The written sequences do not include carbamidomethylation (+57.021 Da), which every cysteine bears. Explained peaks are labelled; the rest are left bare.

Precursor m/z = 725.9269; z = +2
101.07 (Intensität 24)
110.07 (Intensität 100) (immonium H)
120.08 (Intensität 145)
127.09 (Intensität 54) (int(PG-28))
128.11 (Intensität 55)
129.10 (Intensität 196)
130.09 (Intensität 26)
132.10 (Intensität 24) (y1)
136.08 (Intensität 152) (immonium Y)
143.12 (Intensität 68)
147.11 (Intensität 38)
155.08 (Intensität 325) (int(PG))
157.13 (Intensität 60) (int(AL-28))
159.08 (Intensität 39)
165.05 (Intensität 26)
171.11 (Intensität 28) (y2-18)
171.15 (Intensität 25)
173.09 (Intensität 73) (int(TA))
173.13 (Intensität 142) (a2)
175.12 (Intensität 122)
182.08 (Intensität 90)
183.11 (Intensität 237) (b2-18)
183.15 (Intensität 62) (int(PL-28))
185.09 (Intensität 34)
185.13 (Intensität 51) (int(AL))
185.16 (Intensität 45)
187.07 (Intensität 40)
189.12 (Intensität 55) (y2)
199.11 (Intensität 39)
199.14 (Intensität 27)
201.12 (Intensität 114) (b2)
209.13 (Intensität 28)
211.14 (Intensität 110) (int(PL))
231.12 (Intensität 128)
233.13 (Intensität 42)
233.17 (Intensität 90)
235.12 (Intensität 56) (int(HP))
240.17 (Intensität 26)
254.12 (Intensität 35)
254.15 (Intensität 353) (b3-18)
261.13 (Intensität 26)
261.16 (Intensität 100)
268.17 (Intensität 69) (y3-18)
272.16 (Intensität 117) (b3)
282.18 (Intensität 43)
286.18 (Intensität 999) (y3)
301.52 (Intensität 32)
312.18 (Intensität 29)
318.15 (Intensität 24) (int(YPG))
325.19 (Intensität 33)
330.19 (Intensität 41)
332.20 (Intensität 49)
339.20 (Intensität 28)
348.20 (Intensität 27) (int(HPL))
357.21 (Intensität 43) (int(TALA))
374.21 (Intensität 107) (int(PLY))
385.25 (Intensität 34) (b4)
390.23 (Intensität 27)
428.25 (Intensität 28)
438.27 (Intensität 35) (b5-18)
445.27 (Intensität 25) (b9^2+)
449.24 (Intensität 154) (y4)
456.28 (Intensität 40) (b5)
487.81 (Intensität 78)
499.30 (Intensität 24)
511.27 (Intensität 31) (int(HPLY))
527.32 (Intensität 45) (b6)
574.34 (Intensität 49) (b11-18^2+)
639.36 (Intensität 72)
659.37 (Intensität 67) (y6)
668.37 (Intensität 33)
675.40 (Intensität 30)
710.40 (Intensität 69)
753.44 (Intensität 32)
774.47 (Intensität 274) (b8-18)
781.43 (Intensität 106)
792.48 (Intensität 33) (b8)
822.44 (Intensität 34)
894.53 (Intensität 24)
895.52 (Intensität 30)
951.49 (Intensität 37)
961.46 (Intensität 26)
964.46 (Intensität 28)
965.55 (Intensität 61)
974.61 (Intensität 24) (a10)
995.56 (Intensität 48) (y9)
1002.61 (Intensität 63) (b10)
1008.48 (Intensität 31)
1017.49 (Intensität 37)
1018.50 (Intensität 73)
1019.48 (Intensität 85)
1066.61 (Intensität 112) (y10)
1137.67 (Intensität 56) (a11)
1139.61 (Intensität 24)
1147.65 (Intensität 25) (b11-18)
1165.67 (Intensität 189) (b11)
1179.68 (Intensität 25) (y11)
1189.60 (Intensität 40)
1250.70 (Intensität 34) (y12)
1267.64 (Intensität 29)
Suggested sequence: VTALAAKHPLYPGL, 0.99
Modified residues: none; Chemical formula: C69H111N17O17; Monoisotopic mass: 1449.8344 Da; Precursor error: +3.3 ppm; Matched intensity: 63%; Bonds covered: 11 of 13

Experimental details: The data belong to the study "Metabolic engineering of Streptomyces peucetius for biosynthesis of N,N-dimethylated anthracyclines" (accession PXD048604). Organism: Streptomyces peucetius subsp. caesius. Protein cleavage by trypsin. Which instrument and fragmentation? Q Exactive HF and HCD.